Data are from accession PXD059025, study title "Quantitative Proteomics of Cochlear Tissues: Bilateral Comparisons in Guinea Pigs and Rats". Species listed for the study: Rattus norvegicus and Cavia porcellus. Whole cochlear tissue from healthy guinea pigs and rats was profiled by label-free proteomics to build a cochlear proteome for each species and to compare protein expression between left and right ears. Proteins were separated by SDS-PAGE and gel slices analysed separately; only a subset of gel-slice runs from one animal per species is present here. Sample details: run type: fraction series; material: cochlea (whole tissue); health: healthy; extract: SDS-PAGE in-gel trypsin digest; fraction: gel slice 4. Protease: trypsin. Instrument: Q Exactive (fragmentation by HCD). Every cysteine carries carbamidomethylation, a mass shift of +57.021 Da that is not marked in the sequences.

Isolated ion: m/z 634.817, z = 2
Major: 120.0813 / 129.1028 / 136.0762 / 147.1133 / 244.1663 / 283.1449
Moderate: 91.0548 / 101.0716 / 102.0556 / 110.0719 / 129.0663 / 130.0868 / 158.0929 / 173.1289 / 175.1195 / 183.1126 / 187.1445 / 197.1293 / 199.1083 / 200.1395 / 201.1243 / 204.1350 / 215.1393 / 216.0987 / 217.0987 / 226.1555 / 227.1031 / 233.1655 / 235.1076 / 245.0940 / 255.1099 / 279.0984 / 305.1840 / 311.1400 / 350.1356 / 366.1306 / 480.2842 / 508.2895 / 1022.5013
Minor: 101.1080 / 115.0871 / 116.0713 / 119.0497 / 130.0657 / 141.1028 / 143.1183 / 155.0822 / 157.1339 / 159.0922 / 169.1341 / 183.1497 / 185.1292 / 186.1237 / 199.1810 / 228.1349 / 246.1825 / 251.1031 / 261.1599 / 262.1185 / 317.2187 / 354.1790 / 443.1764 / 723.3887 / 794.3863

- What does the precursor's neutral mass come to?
  Take the m/z, subtract 1.00728, multiply what remains by 2, and you get 1267.619 Da.

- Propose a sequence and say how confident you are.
  YFLSYDYAVK
Confidence in the match: almost certain

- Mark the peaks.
  147.1133: y1, 246.1825: y2, 317.2187: y3, 480.2842: y4, 311.1400: b2, 129.1028: y1-H2O, 130.0868: y1-NH3, 283.1449: a2, 173.1289: internal-LS-CO, 183.1126: internal-LS-H2O, 201.1243: internal-LS, 233.1655: internal-FL-CO, 235.1076: internal-YA, 251.1031: internal-SY, 261.1599: internal-FL, 279.0984: internal-YD, 350.1356: internal-DYA, 366.1306: internal-SYD, 101.1080: imm(K), 120.0813: imm(F), 136.0762: imm(Y)

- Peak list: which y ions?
  y1, y2, y3 and y4.